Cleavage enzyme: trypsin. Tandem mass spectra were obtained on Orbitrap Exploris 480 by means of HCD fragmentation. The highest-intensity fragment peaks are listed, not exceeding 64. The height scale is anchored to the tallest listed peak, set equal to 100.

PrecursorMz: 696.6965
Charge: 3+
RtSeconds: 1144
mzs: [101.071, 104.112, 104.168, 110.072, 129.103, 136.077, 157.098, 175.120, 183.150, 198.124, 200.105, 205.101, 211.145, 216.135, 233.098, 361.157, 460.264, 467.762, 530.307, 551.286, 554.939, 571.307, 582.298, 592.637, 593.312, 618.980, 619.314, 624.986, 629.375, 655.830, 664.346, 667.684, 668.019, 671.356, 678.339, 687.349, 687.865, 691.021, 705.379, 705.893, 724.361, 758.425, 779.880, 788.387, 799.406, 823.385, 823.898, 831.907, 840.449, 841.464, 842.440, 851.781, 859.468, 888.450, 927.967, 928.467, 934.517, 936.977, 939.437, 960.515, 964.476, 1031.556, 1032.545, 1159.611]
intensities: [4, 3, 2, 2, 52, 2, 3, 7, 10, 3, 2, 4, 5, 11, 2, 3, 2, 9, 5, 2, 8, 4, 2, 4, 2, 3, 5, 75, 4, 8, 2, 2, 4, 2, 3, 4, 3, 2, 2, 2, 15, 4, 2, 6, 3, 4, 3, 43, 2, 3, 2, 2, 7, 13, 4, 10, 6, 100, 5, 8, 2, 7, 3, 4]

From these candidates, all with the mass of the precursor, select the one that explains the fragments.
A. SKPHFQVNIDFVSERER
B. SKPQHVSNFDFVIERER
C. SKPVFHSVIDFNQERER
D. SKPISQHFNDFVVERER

It's D: SKPISQHFNDFVVERER.

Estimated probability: 99%
Assignments:
175.120 → y1
460.264 → y3
934.517 → y7
467.762 → y7(2+)
582.298 → y9(2+)
655.830 → y10(2+)
724.361 → y11(2+)
788.387 → y12(2+)
831.907 → y13(2+)
888.450 → y14(2+)
592.637 → y14(3+)
936.977 → y15(2+)
624.986 → y15(3+)
667.684 → y16(3+)
216.135 → b2
157.098 → b3(2+)
671.356 → y5-17
779.880 → y12-17(2+)
927.967 → y15-18(2+)
928.467 → y15-17(2+)
198.124 → b2-18
691.021 → precursor-17(3+)
183.150 → int(PI-28)
211.145 → int(PI)
101.071 → immonium Q
110.072 → immonium H
668.019 → y16(3+)+i
Probably co-isolated: TMQATTEVGNAIR [z=2] - b2 233.098, b3 361.157, y5 530.307, y6 629.375, y7 758.425, y8 859.468, y9 960.515, y10 1031.556, y11 1159.611